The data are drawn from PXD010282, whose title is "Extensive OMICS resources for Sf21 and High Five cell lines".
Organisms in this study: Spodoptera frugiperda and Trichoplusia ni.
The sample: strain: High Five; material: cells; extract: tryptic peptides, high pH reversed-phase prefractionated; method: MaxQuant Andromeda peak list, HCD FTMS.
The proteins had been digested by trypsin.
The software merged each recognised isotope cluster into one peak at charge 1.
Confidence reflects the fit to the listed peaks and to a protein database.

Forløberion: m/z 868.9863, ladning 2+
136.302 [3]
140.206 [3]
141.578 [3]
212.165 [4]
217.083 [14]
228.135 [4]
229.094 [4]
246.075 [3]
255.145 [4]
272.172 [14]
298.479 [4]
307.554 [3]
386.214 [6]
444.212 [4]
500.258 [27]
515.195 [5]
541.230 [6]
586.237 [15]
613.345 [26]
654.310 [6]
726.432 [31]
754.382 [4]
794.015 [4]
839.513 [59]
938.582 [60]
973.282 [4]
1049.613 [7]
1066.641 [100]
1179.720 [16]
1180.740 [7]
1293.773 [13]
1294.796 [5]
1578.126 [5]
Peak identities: {"1066.641": "y9", "938.582": "y8", "839.513": "y7", "726.432": "y6", "500.258": "y4", "613.345": "y5", "1179.720": "y10", "217.083": "b2", "272.172": "y2", "1293.773": "y11", "1049.613": "y9-NH3", "386.214": "y3", "654.310": "b6-NH3", "541.230": "b5-NH3", "255.145": "y2-NH3", "444.212": "b4", "229.094": "int. NN", "228.135": "int. LN"}
Assignment: TDLNNLQVLLINNPR (0.99)
Modifications: none | Chemical formula: C75H129N23O24 | Share of listed intensity explained: 85% | Cleavages seen: 11 of 14 | Precursor neutral mass: 1735.958 Da | Order not fixed by the main ion series: T1-D2, L3-N4, P14-R15